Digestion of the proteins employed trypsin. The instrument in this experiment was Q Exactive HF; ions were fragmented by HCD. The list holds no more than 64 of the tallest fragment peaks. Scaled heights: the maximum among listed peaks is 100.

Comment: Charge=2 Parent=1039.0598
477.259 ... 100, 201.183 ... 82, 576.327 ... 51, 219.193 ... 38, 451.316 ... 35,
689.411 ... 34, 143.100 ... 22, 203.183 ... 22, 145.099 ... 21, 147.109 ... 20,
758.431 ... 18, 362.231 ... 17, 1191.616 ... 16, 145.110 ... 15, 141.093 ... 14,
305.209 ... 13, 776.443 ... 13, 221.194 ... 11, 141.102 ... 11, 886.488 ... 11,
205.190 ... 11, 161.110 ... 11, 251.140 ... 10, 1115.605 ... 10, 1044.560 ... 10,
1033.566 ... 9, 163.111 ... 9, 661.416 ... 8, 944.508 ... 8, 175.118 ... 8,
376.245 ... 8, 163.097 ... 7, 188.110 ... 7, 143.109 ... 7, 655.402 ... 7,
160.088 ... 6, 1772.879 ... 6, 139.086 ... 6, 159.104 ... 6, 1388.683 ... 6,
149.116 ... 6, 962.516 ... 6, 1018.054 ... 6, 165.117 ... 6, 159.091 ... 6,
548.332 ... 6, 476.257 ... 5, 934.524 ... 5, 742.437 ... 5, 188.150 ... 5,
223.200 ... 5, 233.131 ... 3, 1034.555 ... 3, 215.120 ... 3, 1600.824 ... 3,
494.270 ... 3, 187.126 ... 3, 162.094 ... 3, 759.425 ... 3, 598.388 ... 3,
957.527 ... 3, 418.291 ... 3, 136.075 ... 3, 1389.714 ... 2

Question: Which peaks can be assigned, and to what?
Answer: 159.091 (Imm-W) | 305.209 (whole tag) | 362.231 (b1) | 451.316 (y1) | 477.259 (b2) | 548.332 (a3) | 576.327 (b3) | 598.388 (y2) | 655.402 (y3) | 661.416 (a4) | 689.411 (b4) | 742.437 (y4) | 758.431 (b5-H2O) | 776.443 (b5) | 886.488 (y6) | 934.524 (a6) | 944.508 (b6-H2O) | 957.527 (y7) | 962.516 (b6) | 1033.566 (b7) | 1044.560 (y8) | 1115.605 (y9) | 1191.616 (b9)

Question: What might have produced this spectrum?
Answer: [iTRAQ8plex]-GDVISWASAGSSGFK[iTRAQ8plex] 0.99

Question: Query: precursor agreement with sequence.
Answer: Computed m/z 1039.0623, giving -2.4 ppm error.